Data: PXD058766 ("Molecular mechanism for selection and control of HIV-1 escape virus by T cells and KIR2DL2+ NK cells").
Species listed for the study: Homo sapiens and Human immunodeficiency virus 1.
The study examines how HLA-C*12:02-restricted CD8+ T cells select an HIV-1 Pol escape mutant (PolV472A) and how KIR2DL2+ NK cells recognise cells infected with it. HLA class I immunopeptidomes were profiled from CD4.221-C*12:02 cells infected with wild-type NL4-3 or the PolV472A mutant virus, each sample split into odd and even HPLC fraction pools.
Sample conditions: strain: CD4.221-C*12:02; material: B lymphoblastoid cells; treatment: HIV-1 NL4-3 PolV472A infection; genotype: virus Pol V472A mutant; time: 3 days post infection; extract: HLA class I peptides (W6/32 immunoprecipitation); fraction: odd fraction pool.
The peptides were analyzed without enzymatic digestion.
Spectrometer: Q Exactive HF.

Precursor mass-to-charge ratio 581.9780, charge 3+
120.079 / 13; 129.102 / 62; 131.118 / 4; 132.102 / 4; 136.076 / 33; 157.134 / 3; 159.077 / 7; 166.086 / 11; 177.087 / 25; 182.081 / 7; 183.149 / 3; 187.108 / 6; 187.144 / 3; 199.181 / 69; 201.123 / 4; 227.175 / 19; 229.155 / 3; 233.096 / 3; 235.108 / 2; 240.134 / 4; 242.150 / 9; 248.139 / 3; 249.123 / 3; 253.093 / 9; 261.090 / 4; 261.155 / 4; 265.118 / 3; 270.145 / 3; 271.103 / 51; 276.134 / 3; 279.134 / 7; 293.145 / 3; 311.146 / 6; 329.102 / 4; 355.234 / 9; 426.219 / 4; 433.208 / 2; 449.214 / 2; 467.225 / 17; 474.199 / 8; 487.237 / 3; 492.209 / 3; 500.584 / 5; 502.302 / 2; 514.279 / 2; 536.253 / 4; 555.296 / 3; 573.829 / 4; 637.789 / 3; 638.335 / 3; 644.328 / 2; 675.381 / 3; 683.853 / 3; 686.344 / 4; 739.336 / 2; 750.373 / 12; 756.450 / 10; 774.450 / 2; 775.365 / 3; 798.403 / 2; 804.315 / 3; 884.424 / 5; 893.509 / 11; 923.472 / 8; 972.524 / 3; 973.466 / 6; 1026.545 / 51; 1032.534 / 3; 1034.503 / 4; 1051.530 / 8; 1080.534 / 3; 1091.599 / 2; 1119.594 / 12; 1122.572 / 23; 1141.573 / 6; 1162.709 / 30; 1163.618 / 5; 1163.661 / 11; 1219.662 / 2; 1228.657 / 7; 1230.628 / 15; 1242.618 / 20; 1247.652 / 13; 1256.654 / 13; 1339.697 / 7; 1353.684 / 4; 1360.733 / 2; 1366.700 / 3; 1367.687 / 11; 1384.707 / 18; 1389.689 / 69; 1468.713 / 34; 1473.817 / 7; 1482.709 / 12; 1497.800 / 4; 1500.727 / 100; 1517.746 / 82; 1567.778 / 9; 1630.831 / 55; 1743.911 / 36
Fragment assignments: 271.103 y2, 467.225 y4, 1026.545 y8, 1141.573 y9, 1242.618 y10, 1389.689 y11, 1517.746 y12, 1630.831 y13, 227.175 b2, 355.234 b3, 502.302 b4, 1473.817 b12, 253.093 y2-H2O, 449.214 y4-H2O, 686.344 y11-H2O²⁺, 1500.727 y12-NH3, 750.373 y12-H2O²⁺, 199.181 a2, 1743.911 p, 242.150 int LQ, 248.139 int QF-CO, 249.123 int FT, 276.134 int QF, 492.209 int QFTD, 120.079 Imm-F
Assignment: LLQFTDKRFQPVHD
Confidence: confident, 99%
Modifications: none
Formula: C80H122N22O22
Calculated mass: 1742.9104 Da
Error: +1.0 ppm
Matched intensity: 53%
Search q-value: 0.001
Measured neutral mass: 1742.912 Da
Order not fixed by the main ion series: K7-Q10, P11-V12, H13-D14